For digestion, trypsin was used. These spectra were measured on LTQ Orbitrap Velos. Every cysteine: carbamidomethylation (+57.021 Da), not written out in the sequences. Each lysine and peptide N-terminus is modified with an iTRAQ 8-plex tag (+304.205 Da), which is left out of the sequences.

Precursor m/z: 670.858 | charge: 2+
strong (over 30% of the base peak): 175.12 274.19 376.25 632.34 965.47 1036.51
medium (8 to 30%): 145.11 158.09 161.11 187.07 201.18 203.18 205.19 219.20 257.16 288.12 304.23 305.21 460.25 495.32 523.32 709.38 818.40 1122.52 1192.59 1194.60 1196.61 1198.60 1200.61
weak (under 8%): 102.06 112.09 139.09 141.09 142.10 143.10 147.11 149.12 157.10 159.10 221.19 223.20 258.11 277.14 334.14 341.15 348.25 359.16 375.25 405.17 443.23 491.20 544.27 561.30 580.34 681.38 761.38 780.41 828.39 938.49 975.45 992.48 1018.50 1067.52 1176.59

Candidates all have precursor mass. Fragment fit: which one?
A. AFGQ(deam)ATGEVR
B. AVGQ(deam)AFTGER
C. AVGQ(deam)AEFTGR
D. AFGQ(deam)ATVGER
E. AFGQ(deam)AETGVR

A, that is, AFGQ(deam)ATGEVR. Number of matched b and y ions: 15 for A, 3 for B, 3 for C, 12 for D and 13 for E.

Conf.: 99%
Peaks accounted for: 274.19 is y2; 175.12 is y1; 376.25 is b1; 965.47 is y9; 632.34 is y6; 818.40 is y8; 709.38 is b4; 257.16 is y2-NH3; 158.09 is y1-NH3; 460.25 is y4; 305.21 is cleaved tag; 523.32 is b2; 288.12 is TGE internal; 187.07 is GQ(deam) internal; 495.32 is a2; 561.30 is y5; 348.25 is a1; 1067.52 is b8; 580.34 is b3; 780.41 is b5; 102.06 is E immonium; 405.17 is FGQ(deam)A internal; 112.09 is R-NH3 immonium; 334.14 is FGQ(deam) internal; 258.11 is GQ(deam)A internal; 938.49 is b7; 359.16 is GQ(deam)AT internal; 544.27 is y5-NH3; 761.38 is y7; 443.23 is y4-NH3